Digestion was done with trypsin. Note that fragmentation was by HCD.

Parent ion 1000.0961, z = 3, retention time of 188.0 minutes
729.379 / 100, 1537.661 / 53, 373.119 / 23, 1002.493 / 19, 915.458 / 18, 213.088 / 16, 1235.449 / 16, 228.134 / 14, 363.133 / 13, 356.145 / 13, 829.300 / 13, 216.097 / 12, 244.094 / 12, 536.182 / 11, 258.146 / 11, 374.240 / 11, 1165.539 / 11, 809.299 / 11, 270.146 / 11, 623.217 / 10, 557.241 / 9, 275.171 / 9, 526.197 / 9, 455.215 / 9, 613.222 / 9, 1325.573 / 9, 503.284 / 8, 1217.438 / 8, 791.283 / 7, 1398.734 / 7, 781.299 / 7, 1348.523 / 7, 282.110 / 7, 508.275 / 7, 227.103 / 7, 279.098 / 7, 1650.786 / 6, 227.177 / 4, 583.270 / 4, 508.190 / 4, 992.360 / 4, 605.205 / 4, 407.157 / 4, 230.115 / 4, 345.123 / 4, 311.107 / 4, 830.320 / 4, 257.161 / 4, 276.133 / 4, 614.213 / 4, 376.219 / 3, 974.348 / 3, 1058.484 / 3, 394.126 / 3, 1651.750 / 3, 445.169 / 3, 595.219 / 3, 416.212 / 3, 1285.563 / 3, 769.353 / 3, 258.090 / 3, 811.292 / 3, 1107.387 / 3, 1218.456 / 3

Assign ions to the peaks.
213.088 [internal-PD], 216.097 [b2], 227.103 [internal-PE], 227.177 [internal-IL], 228.134 [internal-VQ], 244.094 [internal-DQ], 257.161 [y2-H2O], 258.146 [y2-NH3], 275.171 [y2], 279.098 [internal-DY], 311.107 [internal-M[Oxidation]Y], 345.123 [b3-H2O], 356.145 [internal-PEE], 363.133 [b3], 373.119 [internal-PDC[Carbamidomethyl]], 374.240 [y3], 394.126 [internal-DYD], 407.157 [internal-YDQ], 455.215 [internal-PEEV], 503.284 [y4], 508.190 [b4-H2O], 526.197 [b4], 536.182 [internal-PDC[Carbamidomethyl]Y], 583.270 [y9++], 595.219 [b5-H2O], 613.222 [b5], 729.379 [y6], 811.292 [b7-H2O], 829.300 [b7], 915.458 [y7], 974.348 [b8-H2O], 992.360 [b8], 1002.493 [y8], 1107.387 [b9], 1165.539 [y9], 1217.438 [b10-H2O], 1235.449 [b10], 1325.573 [y10], 1348.523 [b11], 1537.661 [y12]

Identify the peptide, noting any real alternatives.
SQM[Oxidation]YSTDYDQILPDC[Carbamidomethyl]YSWPEEVQK (0.99)

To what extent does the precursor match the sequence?
The deviation from the calculated m/z of 1000.0968 is -0.7 ppm.

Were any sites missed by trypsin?
None present.